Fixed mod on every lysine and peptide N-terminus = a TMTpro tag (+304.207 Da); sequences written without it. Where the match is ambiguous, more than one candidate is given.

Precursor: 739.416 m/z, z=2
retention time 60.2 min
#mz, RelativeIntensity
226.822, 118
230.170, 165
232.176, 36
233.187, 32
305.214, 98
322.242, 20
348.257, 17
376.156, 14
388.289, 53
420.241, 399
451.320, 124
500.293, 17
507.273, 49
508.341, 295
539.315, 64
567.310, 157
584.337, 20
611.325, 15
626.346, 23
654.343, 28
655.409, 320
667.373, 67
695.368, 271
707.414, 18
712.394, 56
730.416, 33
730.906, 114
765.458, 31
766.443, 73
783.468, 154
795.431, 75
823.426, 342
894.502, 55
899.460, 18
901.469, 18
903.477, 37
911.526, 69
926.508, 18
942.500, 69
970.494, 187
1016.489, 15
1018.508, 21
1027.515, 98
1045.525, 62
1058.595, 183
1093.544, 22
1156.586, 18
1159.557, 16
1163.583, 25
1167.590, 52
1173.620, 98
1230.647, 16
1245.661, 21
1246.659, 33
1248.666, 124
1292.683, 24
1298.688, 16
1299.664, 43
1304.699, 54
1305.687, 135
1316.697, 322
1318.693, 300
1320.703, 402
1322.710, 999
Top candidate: DFQQFGK
Probability correct: 99%
Close rivals: -
Modifications: only the fixed ones | Matched intensity: 48% | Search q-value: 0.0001 | Neutral mass: 1476.817 Da | Residues whose order the peaks leave open: none
Matched peaks: 420.241 -> b1; 823.426 -> b4; 655.409 -> y3; 508.341 -> y2; 695.368 -> b3; 970.494 -> b5; 1058.595 -> y6; 567.310 -> b2; 783.468 -> y4; 451.320 -> y1; 730.906 -> precursor-NH3++; 1027.515 -> b6; 305.214 -> intact tag; 795.431 -> a4; 766.443 -> y4-NH3; 911.526 -> y5; 942.500 -> a5; 667.373 -> a3; 539.315 -> a2; 894.502 -> y5-NH3; 730.416 -> precursor-H2O++; 765.458 -> y4-H2O

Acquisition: Proteolytic enzyme: trypsin. Data were collected on Orbitrap Fusion Lumos.